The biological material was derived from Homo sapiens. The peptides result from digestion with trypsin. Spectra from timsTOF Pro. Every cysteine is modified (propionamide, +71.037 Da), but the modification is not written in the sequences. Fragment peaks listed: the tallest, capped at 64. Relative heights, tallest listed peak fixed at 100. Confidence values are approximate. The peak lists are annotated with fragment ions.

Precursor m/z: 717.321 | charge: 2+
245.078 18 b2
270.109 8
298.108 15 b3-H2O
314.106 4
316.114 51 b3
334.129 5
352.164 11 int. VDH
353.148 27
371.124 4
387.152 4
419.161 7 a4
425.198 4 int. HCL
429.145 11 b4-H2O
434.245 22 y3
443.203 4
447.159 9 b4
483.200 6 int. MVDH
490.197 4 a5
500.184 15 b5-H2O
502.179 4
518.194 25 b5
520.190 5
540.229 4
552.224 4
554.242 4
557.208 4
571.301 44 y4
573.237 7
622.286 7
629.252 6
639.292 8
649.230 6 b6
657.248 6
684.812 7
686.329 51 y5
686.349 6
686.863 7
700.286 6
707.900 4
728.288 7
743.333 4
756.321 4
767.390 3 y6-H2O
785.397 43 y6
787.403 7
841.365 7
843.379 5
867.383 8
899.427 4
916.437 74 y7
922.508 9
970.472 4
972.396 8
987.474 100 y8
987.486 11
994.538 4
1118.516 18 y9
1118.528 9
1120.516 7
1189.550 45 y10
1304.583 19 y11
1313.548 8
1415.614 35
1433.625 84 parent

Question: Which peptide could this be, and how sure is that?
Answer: EDAMAMVDHCLK, 99%

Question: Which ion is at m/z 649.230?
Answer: The peak at m/z 649.230 is the ion b6, which here means the first 6 residues (EDAMAM), charge 1+.

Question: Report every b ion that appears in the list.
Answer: b2, b3, b4, b5 and b6.

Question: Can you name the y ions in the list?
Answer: y3, y4, y5, y6, y7, y8, y9, y10 and y11.